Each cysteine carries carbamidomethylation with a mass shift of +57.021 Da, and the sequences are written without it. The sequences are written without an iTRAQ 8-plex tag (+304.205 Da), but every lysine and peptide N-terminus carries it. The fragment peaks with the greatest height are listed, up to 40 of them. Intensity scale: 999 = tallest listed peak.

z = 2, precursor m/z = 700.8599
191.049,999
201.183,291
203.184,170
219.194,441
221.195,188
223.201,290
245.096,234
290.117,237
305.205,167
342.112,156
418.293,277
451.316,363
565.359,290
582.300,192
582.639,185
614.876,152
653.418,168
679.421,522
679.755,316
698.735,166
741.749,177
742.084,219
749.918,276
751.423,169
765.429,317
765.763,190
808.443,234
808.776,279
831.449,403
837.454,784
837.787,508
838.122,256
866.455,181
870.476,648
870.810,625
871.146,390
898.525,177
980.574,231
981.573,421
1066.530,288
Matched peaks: no ion series assigned
Best hit: unknown
Measured neutral mass: 1399.705 Da

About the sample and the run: The sample is from Phaeodactylum tricornutum. Trypsin digestion, iTRAQ 8-plex labelling, fractionation, IMAC phosphopeptide enrichment for phospho runs, LC-MS/MS on LTQ Orbitrap Velos or Velos Pro. Sample details: material: cells; fraction: fraction 1. These spectra were measured on LTQ Orbitrap Velos.